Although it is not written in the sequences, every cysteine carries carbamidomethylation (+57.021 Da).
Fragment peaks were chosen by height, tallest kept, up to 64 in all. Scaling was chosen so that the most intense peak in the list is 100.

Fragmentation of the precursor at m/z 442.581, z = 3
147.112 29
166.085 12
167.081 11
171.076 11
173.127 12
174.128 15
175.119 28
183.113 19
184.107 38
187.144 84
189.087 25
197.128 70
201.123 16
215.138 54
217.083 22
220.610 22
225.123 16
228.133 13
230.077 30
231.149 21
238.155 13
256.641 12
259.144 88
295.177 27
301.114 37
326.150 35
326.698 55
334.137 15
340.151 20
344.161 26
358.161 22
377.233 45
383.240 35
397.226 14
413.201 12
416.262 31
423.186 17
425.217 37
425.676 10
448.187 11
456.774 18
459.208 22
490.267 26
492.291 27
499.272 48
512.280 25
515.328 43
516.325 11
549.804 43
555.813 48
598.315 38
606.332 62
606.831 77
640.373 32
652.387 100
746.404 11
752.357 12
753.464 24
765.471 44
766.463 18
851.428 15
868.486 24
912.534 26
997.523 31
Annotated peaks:
175.119,y1+ +R
416.262,y3+ +IQ
515.328,y4+ +V
652.387,y5+ +H
326.698,y5++
765.471,y6+ +L
383.240,y6++
912.534,y7+ +F
456.774,y7++
492.291,y8++ +A
549.804,y9++ +D
606.831,y10++ +N
228.133,b2+ +IN
512.280,b9++
598.315,y10-NH3++
301.114,int NDA
334.137,int DAF
Best candidate: INDAFLHVIQR, 99%
Modifications: none
Bond coverage: 10 of 10
Measured neutral mass: 1324.721 Da
Order not fixed by the main ion series: none
Apparently also in the isolation window: ELDTVTLEDIKEHVK (4+), giving y1+ 147.112, b3+ 358.161, b4+ 459.208, y5+ 640.373, y6+ 753.464, y7+ 868.486, y8+ 997.523

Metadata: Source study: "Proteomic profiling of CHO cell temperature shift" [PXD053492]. Organism of origin: Cricetulus griseus. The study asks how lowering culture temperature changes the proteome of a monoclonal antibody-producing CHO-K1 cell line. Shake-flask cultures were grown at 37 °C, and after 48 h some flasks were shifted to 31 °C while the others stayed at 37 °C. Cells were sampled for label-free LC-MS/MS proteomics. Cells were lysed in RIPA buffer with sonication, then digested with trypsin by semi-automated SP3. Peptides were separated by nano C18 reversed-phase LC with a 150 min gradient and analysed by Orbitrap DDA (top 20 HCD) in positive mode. The sample: strain: CHO-K1 (monoclonal antibody producing); material: cells; medium: SFM-II; treatment: 37 °C (no shift). The proteins had been digested by trypsin. Instrument = Orbitrap Eclipse; fragmentation = HCD.